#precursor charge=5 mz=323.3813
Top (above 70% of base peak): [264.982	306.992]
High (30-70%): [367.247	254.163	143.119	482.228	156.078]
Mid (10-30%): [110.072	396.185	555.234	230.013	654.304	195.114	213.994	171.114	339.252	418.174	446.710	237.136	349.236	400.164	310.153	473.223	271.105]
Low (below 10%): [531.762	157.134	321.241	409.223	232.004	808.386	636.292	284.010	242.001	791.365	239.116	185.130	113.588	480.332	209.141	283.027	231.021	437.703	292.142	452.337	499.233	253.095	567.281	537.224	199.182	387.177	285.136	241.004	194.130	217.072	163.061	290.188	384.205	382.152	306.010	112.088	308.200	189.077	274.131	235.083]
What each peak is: y1 (156.078), y2 (271.105), y3 (418.174), y4 (555.234), y5 (654.304), y6 (791.365), y6^2 (396.185), y7^2 (446.710), y8^2 (482.228), y9^2 (531.762), y10^2 (567.281), b2 (254.163), b3 (367.247), b4 (480.332), y2-18 (253.095), y3-18 (400.164), y4-18 (537.224), y5-18 (636.292), y6-18^2 (387.177), y7-18^2 (437.703), y8-18^2 (473.223), b2-17 (237.136), b3-18 (349.236), a3 (339.252), a4 (452.337), internal AV-28 (143.119), internal LA-28 (157.134), internal AV (171.114), internal LA (185.130), internal TH (239.116), internal HF (285.136), internal ATH-18 (292.142), internal ATH (310.153), internal VHF (384.205), internal VATH (409.223), internal VHFD (499.233), immonium H (110.072), immonium R-17 (112.088)
First choice: RPLLAVATHVHFDH
ID confidence: high
Alternative assignments: none found
Modifications: none
Theoretical neutral mass: 1611.8634 Da
Error: +4.2 ppm
Bonds covered: 12 of 13
Species: Homo sapiens
Precursor neutral mass: 1611.870 Da
Order taken from the database: R1-P2

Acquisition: In terms of species, the sample is from Homo sapiens. Fragmented by HCD.